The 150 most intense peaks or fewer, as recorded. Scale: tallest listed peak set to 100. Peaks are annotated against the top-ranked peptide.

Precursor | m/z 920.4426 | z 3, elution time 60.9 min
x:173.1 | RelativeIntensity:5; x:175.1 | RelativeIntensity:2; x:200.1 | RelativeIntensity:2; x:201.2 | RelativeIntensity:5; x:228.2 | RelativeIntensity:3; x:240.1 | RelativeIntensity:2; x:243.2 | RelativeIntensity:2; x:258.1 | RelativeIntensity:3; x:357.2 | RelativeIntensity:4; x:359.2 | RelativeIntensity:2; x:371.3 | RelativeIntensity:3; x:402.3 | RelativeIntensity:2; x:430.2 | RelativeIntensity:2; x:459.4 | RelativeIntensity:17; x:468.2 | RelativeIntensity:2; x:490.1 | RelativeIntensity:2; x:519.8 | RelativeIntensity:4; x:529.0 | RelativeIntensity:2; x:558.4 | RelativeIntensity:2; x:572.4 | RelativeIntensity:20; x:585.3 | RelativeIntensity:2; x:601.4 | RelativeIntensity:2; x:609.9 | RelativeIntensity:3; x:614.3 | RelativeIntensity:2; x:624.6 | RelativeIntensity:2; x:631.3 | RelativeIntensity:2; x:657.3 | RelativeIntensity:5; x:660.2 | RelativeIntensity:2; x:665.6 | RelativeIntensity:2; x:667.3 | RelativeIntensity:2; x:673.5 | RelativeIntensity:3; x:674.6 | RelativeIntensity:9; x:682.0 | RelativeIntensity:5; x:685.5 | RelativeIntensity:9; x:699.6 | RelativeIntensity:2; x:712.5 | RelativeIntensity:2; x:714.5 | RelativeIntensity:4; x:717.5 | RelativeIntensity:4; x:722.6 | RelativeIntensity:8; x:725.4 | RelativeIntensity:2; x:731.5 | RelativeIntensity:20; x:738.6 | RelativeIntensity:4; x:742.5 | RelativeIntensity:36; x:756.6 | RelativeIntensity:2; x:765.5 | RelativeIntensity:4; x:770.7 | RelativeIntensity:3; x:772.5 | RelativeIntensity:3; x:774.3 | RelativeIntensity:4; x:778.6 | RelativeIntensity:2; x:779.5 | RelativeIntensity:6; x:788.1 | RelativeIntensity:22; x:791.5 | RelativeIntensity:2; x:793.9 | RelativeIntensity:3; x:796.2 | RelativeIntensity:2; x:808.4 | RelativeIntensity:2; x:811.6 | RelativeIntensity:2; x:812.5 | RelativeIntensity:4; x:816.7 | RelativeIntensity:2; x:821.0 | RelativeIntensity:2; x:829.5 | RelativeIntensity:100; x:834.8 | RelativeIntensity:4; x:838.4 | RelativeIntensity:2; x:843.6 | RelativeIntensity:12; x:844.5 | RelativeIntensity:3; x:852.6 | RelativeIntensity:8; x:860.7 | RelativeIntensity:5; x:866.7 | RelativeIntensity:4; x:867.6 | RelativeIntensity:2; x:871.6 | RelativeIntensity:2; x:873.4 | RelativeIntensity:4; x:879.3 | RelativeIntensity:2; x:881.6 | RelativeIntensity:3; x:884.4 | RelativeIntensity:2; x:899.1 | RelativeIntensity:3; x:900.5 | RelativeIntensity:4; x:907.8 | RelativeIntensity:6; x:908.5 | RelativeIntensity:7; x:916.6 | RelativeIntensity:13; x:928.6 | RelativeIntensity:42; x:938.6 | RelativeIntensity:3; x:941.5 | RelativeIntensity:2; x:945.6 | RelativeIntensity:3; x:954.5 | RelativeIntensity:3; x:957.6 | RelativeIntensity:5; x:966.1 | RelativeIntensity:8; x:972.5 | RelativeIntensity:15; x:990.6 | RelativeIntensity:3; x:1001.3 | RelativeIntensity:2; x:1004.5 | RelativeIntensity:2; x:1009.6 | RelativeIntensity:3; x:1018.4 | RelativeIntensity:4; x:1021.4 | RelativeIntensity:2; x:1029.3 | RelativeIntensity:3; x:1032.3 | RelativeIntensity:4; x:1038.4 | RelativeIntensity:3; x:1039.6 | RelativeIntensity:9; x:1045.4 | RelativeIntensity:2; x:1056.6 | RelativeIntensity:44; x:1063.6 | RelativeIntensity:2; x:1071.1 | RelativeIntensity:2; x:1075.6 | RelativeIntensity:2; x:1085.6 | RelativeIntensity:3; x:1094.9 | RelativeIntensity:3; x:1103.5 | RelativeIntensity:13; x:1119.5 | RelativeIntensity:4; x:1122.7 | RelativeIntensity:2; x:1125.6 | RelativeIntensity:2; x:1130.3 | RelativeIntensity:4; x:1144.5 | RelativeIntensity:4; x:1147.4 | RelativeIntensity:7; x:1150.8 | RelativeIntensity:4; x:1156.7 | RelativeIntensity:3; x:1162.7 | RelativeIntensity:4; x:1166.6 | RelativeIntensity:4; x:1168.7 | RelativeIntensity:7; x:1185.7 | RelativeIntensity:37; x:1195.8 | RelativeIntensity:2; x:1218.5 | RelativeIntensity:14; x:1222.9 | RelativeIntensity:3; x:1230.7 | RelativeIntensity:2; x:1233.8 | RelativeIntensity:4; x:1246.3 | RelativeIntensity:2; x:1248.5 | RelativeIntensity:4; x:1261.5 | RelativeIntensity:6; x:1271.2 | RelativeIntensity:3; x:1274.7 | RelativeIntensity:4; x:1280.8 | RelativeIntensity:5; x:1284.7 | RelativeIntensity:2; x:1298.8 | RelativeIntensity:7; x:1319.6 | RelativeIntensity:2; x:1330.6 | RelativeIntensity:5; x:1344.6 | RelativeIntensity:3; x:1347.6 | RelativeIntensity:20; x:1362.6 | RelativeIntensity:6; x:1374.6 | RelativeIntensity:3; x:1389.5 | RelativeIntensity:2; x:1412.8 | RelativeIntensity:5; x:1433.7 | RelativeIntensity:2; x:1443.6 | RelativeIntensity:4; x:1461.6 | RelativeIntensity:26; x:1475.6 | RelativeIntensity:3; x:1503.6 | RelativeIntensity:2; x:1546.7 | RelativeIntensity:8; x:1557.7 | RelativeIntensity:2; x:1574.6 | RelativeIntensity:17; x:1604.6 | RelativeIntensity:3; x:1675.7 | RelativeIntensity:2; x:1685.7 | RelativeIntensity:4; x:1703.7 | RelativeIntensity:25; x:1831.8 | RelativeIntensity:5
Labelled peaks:
y8 829.5
y10 1056.6
y9 928.6
y11 1185.7
y7 742.5
b13 1461.6
b15 1703.7
b14(2+) 788.1
y5 572.4
b13(2+) 731.5
b12 1347.6
y4 459.4
b14 1574.6
b9 972.5
b11 1218.5
b10 1103.5
b16(2+) 916.6
b15-18(2+) or b8 843.6
y6 685.5
y10-17 1039.6
b12(2+) 674.6
b17(2+) 966.1
b15(2+) 852.6
b13-18(2+) or b13-17(2+) 722.6
y11-17 1168.7
y12 1298.8
b2 201.2
b16 1831.8
y13 1412.8
a2 173.1
b6 657.3
b13-18 1443.6
b15-18 1685.7
y8-17 812.5
y20(2+) 1130.3
b18(2+) 1009.6
b9-18 954.5
y3 402.3
b4 430.2
y1 175.1
Potential peptides:
  VTNDAREGEMDENLEQVSGIIGNLR (confidence 99%)
Mods: none
Molecular formula: C112H187N35O44S
Calculated monoisotopic mass: 2758.3192 Da
Error: -4.8 ppm
Share of listed intensity explained: 64%
Backbone bonds with an ion: 19 of 24
Taxon: Pogona vitticeps
Stretches of unproven order: V1-T2, N3-D4, E7-E9, N23-L24

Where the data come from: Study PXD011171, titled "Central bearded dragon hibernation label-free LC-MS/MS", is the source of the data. The material is from Pogona vitticeps. The study profiles transcriptome and proteome changes across the hibernation season in a reptile, the central bearded dragon. Brain, heart and skeletal muscle were taken from three male animals per time point; proteomics compared late hibernation with 2 months post-arousal using label-free quantification. Proteolytic enzyme: trypsin. These spectra were measured on Orbitrap Fusion Lumos. Fragments were measured at unit resolution, so match them within 0.5 m/z.